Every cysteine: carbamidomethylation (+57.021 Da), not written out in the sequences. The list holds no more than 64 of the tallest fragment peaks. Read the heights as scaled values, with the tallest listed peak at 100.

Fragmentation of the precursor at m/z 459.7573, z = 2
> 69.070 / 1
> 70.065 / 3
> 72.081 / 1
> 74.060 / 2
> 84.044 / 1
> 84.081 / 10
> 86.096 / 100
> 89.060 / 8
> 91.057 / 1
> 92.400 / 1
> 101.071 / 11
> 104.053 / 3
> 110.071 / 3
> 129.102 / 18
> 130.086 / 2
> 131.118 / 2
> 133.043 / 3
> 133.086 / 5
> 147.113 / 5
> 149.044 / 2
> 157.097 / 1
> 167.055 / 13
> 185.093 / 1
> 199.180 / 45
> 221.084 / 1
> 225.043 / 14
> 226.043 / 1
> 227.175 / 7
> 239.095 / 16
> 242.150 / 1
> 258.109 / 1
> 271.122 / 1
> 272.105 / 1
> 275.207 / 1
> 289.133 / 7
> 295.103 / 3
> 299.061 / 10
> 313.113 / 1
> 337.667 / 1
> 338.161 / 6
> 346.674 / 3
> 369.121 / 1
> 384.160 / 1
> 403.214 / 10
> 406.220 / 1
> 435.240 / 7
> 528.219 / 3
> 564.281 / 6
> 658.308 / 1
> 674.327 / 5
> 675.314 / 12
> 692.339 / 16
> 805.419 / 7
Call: IIQECKK
Probability: 0.99
Theoretical neutral mass: 917.5004 Da; Explained intensity: 73%; Cleavages seen: 6 of 6
Fragment matches:
86.096 → immonium L/I
199.180 → a2
129.102 → y1-H2O
692.339 → y5
675.314 → y5-NH3
101.071 → immonium Q
403.214 → y6++
84.081 → immonium K-NH3
289.133 → CK internal
805.419 → y6
435.240 → y3
227.175 → b2
564.281 → y4
338.161 → y5-NH3++
674.327 → y5-H2O
147.113 → y1
346.674 → y5++
133.043 → immonium C(cam)
130.086 → y1-NH3
84.044 → immonium E-H2O
258.109 → QE internal
337.667 → y5-H2O++
242.150 → IQ internal
275.207 → y2

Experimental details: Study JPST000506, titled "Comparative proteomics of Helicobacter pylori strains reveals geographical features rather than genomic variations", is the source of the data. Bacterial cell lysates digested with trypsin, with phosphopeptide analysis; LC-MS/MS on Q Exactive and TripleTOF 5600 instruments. The sample: organism: Helicobacter pylori. Cleaved with trypsin.